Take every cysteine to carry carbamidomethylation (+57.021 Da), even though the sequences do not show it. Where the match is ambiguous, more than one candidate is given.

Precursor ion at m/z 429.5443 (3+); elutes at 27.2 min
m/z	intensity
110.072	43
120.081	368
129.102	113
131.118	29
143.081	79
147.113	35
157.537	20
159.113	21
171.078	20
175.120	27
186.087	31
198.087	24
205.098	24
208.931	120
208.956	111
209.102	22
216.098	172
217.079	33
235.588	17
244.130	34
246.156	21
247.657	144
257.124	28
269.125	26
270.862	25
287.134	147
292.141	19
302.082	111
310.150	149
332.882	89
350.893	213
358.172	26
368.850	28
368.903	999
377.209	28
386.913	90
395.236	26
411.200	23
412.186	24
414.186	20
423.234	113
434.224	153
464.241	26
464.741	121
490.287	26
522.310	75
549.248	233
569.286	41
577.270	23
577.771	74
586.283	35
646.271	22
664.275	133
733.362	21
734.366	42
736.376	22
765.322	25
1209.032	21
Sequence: TAHLVTDN[+0.9840]GETK [almost certain]
Chemical formula: C53H87N15O22 | Theoretical neutral mass: 1285.6150 Da | Precursor error: -3.1 ppm | Intensity explained: 25% | Bond coverage: 8 of 11 | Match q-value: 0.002 | Stretches of unproven order: T1-H3, E10-T11
Peaks accounted for:
H immonium 110.07
y1-H2O+ 129.10
y1+ 147.11
y4-NH3++ 209.10
b3-H2O+ 292.14
b3+ 310.15
y3+ 377.21
a4+ 395.24
b4+ 423.23
y4+ 434.22
b5+ 522.31
y5+ 549.25
y6-H2O+ 646.27
y6+ 664.28
y7+ 765.32

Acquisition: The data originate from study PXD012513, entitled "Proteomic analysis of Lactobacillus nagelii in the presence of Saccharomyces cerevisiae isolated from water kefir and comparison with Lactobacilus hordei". Conditions of this sample: organism: Liquorilactobacillus hordei; strain: TMW 1.1822; material: whole culture cells; treatment: none (single culture); time: 10 hour; medium: water kefir medium. Enzyme: trypsin. Acquired on Q Exactive HF with HCD.